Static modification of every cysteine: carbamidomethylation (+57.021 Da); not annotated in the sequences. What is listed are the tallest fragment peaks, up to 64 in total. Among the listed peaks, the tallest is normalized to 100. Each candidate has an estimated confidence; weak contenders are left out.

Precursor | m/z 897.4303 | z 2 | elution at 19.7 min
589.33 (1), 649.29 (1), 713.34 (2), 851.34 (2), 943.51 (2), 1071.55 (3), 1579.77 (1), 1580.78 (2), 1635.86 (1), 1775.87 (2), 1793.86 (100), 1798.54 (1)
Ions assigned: 589.33 is y6 | 649.29 is b6 | 851.34 is b8 | 943.51 is y9 | 1579.77 is y15 | 1580.78 is y15 isotope
Match: VDGVYDSDPEKNASAVK - strong
Mods: none; Calculated monoisotopic mass: 1792.8479 Da; Error: -1.0 ppm; Matched intensity: 8%; Backbone bonds with an ion: 4 of 16; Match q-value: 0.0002; Taxon: Flavobacterium johnsoniae; Observed mass: 1792.846 Da; Residues whose order the peaks leave open: V1-D2, G3-D6, S7-D8, P9-K11, N12-K17

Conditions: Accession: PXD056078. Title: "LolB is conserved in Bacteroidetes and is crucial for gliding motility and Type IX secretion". Taxon: Flavobacterium johnsoniae. Digestion enzyme: trypsin. Acquired on timsTOF Pro.